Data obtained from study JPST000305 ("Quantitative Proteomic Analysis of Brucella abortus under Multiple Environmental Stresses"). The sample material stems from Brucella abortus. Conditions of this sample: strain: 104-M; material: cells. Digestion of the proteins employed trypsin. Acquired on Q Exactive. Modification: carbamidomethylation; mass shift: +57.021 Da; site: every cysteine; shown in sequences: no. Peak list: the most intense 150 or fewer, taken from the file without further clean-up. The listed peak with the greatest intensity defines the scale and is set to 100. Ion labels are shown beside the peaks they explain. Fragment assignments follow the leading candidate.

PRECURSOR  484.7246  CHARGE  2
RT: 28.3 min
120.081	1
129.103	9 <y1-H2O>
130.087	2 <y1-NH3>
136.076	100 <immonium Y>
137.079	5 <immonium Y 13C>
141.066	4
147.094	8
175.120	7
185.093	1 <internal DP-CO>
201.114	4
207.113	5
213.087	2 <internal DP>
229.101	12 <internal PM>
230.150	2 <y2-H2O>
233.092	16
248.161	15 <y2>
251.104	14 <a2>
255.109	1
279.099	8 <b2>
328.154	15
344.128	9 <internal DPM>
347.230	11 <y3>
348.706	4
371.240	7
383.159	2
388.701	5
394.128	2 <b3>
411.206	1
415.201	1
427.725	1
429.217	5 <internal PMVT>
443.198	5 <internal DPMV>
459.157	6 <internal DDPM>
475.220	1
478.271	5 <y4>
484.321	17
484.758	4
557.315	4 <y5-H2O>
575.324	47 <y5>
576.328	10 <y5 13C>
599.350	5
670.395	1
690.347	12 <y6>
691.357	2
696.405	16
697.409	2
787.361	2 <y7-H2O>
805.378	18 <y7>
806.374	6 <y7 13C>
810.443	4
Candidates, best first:
- YDDPMVTK [confident]
Modified residues: none; Monoisotopic mass: 967.4321 Da; Precursor error: +2.6 ppm; Matched intensity: 70%